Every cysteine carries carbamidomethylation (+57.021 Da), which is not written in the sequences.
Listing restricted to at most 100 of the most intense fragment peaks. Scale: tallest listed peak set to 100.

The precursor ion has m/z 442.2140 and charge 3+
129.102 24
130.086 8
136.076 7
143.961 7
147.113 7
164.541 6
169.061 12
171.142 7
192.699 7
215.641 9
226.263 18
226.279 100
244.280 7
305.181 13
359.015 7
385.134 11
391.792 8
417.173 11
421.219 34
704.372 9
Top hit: (pyro)-QGDTVHVHYTGK, high
Mods: cyclisation to pyroglutamate on the N-terminus | Formula: C58H85N17O19 | Calculated monoisotopic mass: 1323.6208 Da | Precursor error: -0.4 ppm | Intensity explained: 40% | Protein match: peptidylprolyl isomerase (CHLRE_11g479050v5, A8J746) | Protein positions: 52-63 | Protein's organism: Chlamydomonas reinhardtii | Measured neutral mass: 1323.620 Da | Residues whose order the peaks leave open: Q1-G2, D3-T4, V7-Y9, T10-G11
Peak labels: y1-H2O = 129.102; y1-NH3 = 130.086; imm. Y = 136.076; y1 = 147.113; b2 = 169.061; y3 = 305.181; b4 = 385.134; y7++ = 421.219; y6 = 704.372

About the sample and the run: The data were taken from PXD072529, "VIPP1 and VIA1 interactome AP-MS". Species in the dataset: Synechocystis sp. PCC 6803 and Chlamydomonas reinhardtii. Sample conditions: extract: co-immunoprecipitation eluate, in-gel trypsin digest. Cleaved with trypsin. Fragmentation was carried out by HCD.